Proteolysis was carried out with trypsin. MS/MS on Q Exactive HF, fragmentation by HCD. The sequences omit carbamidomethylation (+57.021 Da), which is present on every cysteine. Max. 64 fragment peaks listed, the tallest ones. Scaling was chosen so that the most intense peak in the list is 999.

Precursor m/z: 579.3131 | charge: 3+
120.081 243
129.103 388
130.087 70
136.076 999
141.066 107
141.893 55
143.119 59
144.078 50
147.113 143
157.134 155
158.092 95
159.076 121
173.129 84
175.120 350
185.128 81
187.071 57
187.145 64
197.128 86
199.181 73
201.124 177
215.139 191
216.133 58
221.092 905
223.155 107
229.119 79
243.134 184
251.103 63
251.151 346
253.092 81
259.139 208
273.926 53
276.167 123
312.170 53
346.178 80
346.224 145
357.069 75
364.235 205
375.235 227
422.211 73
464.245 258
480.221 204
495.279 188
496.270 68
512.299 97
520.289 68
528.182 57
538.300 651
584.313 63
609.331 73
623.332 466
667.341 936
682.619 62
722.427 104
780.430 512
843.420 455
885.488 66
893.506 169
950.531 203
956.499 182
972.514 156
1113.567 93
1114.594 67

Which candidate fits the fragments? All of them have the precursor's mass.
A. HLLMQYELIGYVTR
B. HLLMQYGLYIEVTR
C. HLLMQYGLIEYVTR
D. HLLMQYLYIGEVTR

HLLMQYGLIEYVTR (C).

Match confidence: confident, 99%
Ions assigned:
136.076,immonium Y
158.092,y(1)-NH3
173.129,int VT-CO
175.120,y(1)
201.124,int VT
215.139,int IE-CO
221.092,int YG
223.155,a(2)
243.134,int IE
251.151,b(2)
259.139,y(2)-NH3
276.167,y(2)
312.170,b(5)²⁺
346.224,b(3)-H2O
364.235,b(3)
375.235,y(3)
422.211,b(7)²⁺
495.279,b(4)
520.289,y(4)-H2O
538.300,y(4)
623.332,b(5)
667.341,y(5)
780.430,y(6)
843.420,b(7)
893.506,y(7)
950.531,y(8)
956.499,b(8)